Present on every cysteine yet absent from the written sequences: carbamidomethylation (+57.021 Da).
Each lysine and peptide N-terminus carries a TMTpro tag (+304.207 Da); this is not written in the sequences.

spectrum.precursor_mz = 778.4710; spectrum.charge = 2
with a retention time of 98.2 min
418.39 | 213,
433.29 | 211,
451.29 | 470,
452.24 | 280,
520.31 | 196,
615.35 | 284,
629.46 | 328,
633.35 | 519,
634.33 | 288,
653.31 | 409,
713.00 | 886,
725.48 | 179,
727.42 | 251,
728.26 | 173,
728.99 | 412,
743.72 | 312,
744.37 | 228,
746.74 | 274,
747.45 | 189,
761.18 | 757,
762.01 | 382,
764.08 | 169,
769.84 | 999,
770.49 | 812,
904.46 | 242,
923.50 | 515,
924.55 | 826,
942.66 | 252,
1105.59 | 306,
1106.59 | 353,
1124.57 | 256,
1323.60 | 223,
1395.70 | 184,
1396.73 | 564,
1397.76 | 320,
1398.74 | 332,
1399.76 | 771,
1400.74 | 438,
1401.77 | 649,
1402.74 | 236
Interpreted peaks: 451.29 = y1; 727.42 = y3; 923.50 = y5; 433.29 = b1; 520.31 = b2; 633.35 = b3; 1105.59 = b7; 615.35 = b3-18; 769.84 = parent-18^2
Peptide: QSLPVFEK (prob. 98%)
Modifications: only the fixed ones
Monoisotopic mass: 1554.9267 Da
Precursor error: +0.5 ppm
Cleavages seen: 5 of 7
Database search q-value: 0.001
Protein's organism: Homo sapiens
Precursor neutral mass: 1554.927 Da
Order taken from the database: P4-V5, F6-E7

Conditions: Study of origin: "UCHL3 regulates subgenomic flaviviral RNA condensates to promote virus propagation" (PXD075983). The sample was prepared from Homo sapiens. Protein digestion was performed with trypsin. Instrument and fragmentation method: Q Exactive HF, CID. Fragment m/z values are accurate only to about 0.5.